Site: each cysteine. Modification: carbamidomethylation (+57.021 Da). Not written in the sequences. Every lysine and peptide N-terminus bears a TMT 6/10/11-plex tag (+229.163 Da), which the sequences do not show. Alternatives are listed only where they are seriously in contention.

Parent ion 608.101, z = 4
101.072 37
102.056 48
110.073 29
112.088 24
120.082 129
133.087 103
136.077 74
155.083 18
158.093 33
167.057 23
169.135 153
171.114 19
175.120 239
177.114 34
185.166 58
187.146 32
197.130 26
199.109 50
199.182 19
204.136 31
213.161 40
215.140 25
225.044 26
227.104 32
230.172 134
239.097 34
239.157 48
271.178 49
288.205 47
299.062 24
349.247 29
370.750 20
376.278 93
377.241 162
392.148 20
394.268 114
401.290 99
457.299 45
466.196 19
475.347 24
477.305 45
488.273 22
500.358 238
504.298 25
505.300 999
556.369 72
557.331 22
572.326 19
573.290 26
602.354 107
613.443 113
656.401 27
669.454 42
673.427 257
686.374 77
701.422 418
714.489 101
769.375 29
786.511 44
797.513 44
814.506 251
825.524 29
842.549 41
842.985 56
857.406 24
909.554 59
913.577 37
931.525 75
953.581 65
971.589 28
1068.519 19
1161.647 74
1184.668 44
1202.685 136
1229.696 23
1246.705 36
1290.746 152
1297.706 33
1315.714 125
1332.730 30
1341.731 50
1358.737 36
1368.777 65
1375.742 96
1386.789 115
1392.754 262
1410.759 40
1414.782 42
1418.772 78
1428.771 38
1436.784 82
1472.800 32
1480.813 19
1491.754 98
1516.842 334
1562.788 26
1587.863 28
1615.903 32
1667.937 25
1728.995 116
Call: FQPVLVPEPTVEQTIVILR plus a sodium ion in place of a proton (+21.982 Da), site not determined (0.90)
Protein: ATP-dependent Clp protease ATP-binding subunit (clpC2, Q0K1F3) | Protein positions: 421-439 | Organism: Cupriavidus necator
Assigned peaks:
- 101.072: Q immonium
- 102.056: E immonium
- 112.088: R-NH3 immonium
- 120.082: F immonium
- 158.093: y1-NH3
- 169.135: int. PV-CO
- 171.114: int. PT-CO
- 175.120: y1
- 185.166: int. VL-CO
- 187.146: int. TI-CO
- 197.130: int. PV
- 199.109: int. PT
- 213.161: int. VL
- 215.140: int. TI
- 230.172: tag ion
- 271.178: y2-NH3
- 288.205: y2
- 349.247: a1
- 377.241: b1
- 401.290: y3
- 477.305: a2
- 488.273: b2-NH3
- 500.358: y4
- 505.300: b2
- 602.354: b3
- 613.443: y5
- 673.427: a4
- 701.422: b4
- 714.489: y6
- 786.511: a5
- 814.506: b5
- 825.524: y7-NH3
- 842.549: y7
- 913.577: b6
- 953.581: y8-H2O
- 971.589: y8
- 1161.647: b8
- 1516.842: y13
- 1587.863: b12
- 1615.903: y14
- 1728.995: y15

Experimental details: Sample source (organism): Cupriavidus necator H16. The sample: strain: H16; material: cells. The digesting enzyme was trypsin. Tandem mass spectra were obtained on Q Exactive. Fragment peaks have been charge-reduced to 1+ wherever their charge could be determined.